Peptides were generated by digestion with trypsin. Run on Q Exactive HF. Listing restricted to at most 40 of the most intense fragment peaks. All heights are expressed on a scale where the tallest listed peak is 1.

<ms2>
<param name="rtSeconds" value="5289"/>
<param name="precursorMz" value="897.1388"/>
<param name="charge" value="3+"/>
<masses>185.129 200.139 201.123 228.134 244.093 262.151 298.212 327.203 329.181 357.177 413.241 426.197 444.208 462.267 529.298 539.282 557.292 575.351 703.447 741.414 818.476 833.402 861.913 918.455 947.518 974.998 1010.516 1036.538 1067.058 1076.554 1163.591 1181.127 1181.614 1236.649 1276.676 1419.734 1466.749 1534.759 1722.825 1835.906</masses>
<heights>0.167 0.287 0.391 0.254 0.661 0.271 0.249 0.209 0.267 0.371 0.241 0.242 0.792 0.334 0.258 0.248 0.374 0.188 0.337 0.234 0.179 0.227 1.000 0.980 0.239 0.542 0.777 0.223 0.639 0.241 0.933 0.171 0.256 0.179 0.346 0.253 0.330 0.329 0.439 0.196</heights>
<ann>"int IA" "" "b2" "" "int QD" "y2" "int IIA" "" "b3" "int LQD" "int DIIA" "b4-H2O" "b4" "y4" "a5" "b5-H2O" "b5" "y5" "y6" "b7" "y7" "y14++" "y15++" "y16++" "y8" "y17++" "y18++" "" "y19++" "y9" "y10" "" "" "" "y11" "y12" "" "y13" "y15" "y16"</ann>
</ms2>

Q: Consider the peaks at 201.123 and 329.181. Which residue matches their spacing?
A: The step is 128.058; glutamine (Q) has residue mass 128.059 and matches it.

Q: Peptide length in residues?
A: It contains 24 residues.

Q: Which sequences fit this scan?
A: SLQDIIAILGMDE(+14.02)LSEEDKLTVSR (fairly high)

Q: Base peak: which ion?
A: m/z 861.913 is y15++: the last 15 residues (GMDELSEEDKLTVSR), charge 2+.

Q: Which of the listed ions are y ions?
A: y2, y4, y5, y6, y7, y8, y9, y10, y11, y12, y13, y14, y15, y16, y17, y18 and y19.

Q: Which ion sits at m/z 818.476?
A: Assignment for m/z 818.476: y7, i.e. the last 7 residues (DKLTVSR), charge 1+.